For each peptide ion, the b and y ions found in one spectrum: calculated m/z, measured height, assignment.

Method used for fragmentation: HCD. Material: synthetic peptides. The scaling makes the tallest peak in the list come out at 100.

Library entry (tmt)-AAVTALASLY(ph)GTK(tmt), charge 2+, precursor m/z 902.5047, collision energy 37
<pre>
  301.207 | 55 "b(1)"
  372.244 | 100 "b(2)"
  376.276 | 50 "y(1)"
  471.313 | 78 "b(3)"
  477.323 | 17 "y(2)"
  534.345 | 42 "y(3)"
  572.361 | 57 "b(4)"
  643.398 | 66 "b(5)"
  756.482 | 48 "b(6)"
  777.375 | 22 "y(4)"
  827.519 | 33 "b(7)"
  890.459 | 12 "y(5)"
  914.551 | 16 "b(8)"
  977.491 | 29 "y(6)"
  1027.635 | 2 "b(9)"
  1048.528 | 23 "y(7)"
  1161.612 | 11 "y(8)"
  1232.649 | 10 "y(9)"
  1270.665 | 3 "b(10)"
  1333.697 | 11 "y(10)"
  1428.734 | 1 "b(12)"
  1432.765 | 4 "y(11)"
  1503.802 | 4 "y(12)"
</pre>

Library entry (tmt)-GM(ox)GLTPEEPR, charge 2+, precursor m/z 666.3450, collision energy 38
<pre>
  175.119 | 12 "y(1)"
  272.172 | 100 "y(2)"
  287.192 | 5 "b(1)"
  401.214 | 8 "y(3)"
  434.227 | 1 "b(2)"
  604.333 | 3 "b(4)"
  627.310 | 12 "y(5)"
  705.380 | 5 "b(5)"
  728.357 | 2 "y(6)"
  841.441 | 1 "y(7)"
  898.463 | 6 "y(8)"
  931.476 | 2 "b(7)"
  1060.518 | 3 "b(8)"
</pre>

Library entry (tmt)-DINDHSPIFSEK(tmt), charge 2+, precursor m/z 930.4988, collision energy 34
<pre>
  345.197 | 31 "b(1)"
  376.276 | 31 "y(1)"
  458.281 | 15 "b(2)"
  505.318 | 11 "y(2)"
  572.324 | 15 "b(3)"
  592.350 | 23 "y(3)"
  687.351 | 100 "b(4)"
  739.419 | 24 "y(4)"
  758.404 | 7 "y(11)^2"
  824.410 | 40 "b(5)"
  911.442 | 36 "b(6)"
  949.556 | 80 "y(6)"
  1036.588 | 41 "y(7)"
  1121.579 | 9 "b(8)"
  1173.646 | 42 "y(8)"
  1402.716 | 5 "y(10)"
  1484.722 | 5 "b(11)"
</pre>

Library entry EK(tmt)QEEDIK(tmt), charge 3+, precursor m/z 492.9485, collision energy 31
<pre>
  244.158 | 2 "b(2)^2"
  245.184 | 2 "y(2)^2"
  308.187 | 7 "b(3)^2"
  372.708 | 5 "b(4)^2"
  376.276 | 100 "y(1)"
  437.229 | 3 "b(5)^2"
  487.308 | 48 "b(2)"
  489.360 | 42 "y(2)"
  494.743 | 2 "b(6)^2"
  495.769 | 2 "y(6)^2"
  604.387 | 57 "y(3)"
  615.366 | 19 "b(3)"
  733.429 | 37 "y(4)"
  862.472 | 11 "y(5)"
  873.452 | 3 "b(5)"
  988.478 | 6 "b(6)"
</pre>

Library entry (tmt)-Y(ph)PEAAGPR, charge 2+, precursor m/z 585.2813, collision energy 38
<pre>
  175.119 | 41 "y(1)"
  272.172 | 33 "y(2)"
  329.193 | 41 "y(3)"
  400.230 | 23 "y(4)"
  471.267 | 63 "y(5)"
  473.200 | 95 "b(1)"
  570.253 | 5 "b(2)"
  697.363 | 100 "y(7)"
  699.295 | 50 "b(3)"
  770.332 | 46 "b(4)"
  841.369 | 62 "b(5)"
  898.391 | 52 "b(6)"
  995.444 | 15 "b(7)"
</pre>

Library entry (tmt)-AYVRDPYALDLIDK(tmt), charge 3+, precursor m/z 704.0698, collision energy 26
<pre>
  301.207 | 3 "b(1)"
  360.224 | 3 "b(4)^2"
  376.276 | 36 "y(1)"
  417.737 | 65 "b(5)^2"
  491.303 | 22 "y(2)"
  547.795 | 4 "b(7)^2"
  563.339 | 2 "b(3)"
  583.314 | 7 "b(8)^2"
  604.387 | 16 "y(3)"
  638.871 | 1 "y(9)^2"
  639.856 | 12 "b(9)^2"
  697.369 | 100 "b(10)^2"
  717.471 | 43 "y(4)"
  753.911 | 22 "b(11)^2"
  810.453 | 15 "b(12)^2"
  823.969 | 2 "y(12)^2"
  832.498 | 10 "y(5)"
  834.467 | 2 "b(5)"
  867.967 | 34 "b(13)^2"
  905.501 | 5 "y(13)^2"
  945.582 | 4 "y(6)"
  1016.619 | 2 "y(7)"
  1276.735 | 15 "y(9)"
  1393.731 | 1 "b(10)"
</pre>